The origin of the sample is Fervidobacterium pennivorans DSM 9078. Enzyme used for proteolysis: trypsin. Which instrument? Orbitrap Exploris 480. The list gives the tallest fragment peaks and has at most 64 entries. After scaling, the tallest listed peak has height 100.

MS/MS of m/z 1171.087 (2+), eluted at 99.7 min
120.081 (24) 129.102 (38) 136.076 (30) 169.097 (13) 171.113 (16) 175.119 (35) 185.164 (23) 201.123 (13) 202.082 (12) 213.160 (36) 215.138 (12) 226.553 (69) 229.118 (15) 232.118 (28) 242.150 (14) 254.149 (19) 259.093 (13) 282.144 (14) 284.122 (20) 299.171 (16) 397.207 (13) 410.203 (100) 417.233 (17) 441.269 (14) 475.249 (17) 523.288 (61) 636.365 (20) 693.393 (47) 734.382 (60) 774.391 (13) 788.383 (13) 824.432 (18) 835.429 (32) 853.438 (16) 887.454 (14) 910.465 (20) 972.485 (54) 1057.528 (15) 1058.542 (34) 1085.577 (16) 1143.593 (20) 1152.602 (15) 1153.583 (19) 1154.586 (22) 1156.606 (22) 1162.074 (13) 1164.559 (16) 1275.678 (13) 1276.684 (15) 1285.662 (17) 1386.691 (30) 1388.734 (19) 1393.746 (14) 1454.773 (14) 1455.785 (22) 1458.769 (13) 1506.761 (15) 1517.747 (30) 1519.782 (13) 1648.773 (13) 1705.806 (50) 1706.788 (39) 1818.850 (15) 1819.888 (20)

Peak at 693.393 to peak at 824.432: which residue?
The match is methionine (M): gap 131.039, residue mass 131.040.

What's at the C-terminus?
Arginine, written R.

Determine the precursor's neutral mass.
Neutral mass = 2 × (m/z − 1.00728) = 2340.159 Da.

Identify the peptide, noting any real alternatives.
  (pyro)-QGIQLLGMMTEAIHTPFLSDR (secure, 99%)

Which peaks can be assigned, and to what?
{"120.08": "imm F", "171.11": "internal GI", "175.12": "y(1)", "201.12": "internal LS", "242.15": "internal IQ", "254.15": "a(3)", "282.14": "b(3)", "299.17": "internal GIQ", "410.20": "b(4)", "523.29": "b(5)", "636.37": "b(6)", "693.39": "b(7)", "734.38": "y(6)", "824.43": "b(8)", "835.43": "y(7)", "972.49": "y(8)", "1085.58": "y(9)", "1156.61": "y(10)", "1162.07": "precursor-H2O++", "1285.66": "y(11)", "1386.69": "y(12)", "1506.76": "b(14)", "1517.75": "y(13)", "1648.77": "y(14)", "1705.81": "y(15)"}

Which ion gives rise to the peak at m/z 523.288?
Assignment for m/z 523.288: b(5), i.e. the first 5 residues (QGIQL), charge 1+.